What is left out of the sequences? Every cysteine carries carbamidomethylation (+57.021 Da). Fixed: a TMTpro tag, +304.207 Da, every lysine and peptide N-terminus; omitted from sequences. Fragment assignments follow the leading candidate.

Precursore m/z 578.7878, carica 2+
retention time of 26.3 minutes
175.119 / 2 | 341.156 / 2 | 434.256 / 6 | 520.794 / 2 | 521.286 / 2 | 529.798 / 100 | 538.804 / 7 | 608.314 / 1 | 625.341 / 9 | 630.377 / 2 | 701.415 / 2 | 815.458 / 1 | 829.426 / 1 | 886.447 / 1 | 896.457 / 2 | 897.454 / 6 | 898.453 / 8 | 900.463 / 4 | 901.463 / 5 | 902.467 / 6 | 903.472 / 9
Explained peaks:
- y1, 175.12
- b1, 434.26
- precursor-H3PO4++, 529.80
- y6-H3PO4, 625.34
- b3, 630.38
- b4, 701.42
- b5, 815.46
Candidates, best first:
1. EPVANS[+79.9663]R	0.99
Elemental formula: C39[13C]7H79N12[15N]2O18P | Monoisotopic mass: 1155.5610 Da | Error: +0.0 ppm | Explained intensity: 68% | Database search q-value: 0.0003 | Measured neutral mass: 1155.561 Da

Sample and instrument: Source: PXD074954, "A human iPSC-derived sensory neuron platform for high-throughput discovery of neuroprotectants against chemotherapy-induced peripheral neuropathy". Organism of origin: Homo sapiens. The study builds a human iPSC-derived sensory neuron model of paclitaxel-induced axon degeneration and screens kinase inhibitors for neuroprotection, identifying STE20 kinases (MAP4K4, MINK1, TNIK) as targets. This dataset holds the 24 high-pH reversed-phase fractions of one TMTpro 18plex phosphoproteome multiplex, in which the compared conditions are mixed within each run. Experimental condition: run type: fraction series; extract: Fe-NTA phosphopeptide enrichment; fraction: 7. Enzyme used for proteolysis: trypsin. Recorded with HCD fragmentation (instrument: Orbitrap Ascend).